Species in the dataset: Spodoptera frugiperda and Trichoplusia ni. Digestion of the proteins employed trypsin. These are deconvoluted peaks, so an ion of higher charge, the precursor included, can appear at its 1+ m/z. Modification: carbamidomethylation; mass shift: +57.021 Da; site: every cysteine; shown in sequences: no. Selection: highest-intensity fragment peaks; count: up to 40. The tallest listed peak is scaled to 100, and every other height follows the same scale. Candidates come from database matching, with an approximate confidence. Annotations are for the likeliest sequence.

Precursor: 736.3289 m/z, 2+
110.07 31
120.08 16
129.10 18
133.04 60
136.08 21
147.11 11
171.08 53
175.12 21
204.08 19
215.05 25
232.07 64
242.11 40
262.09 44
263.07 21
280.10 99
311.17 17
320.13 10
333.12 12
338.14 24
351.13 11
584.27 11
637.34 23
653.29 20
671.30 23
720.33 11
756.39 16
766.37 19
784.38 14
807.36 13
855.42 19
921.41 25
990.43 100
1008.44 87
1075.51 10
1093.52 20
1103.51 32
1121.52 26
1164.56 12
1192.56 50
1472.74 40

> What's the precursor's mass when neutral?
Multiplying (m/z − 1.00728) by 2 gives a neutral mass of 1470.643 Da.

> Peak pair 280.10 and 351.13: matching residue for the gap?
Subtraction gives 71.03, which matches the residue mass of alanine (A) (71.04).

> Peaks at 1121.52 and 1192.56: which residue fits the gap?
The residue mass of alanine (A) is 71.04, which matches the gap of 71.04.

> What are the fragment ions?
y2 +CT at 280.10; y3 +A at 351.13; b3 +AEH at 338.14; b7 at 720.33; b8 +S at 807.36; b9 +N at 921.41; b10 +S at 1008.44; b11 +I at 1121.52; b12 +A at 1192.56; y2-H2O at 262.09; y3-H2O at 333.12; b3-H2O at 320.13; b10-H2O at 990.43; b11-H2O at 1103.51; a11 at 1093.52; a12 at 1164.56; int. AC-CO at 204.08; int. AC at 232.07; int. PPSTSN at 584.27; imm. H at 110.07; imm. C(cam) at 133.04

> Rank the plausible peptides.
AEHPPSTSNSIACT, 99%

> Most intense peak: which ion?
m/z 990.43 represents b10-H2O, namely the first 10 residues (AEHPPSTSNS), charge 1+ after loss of water.

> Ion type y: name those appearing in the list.
y2 and y3.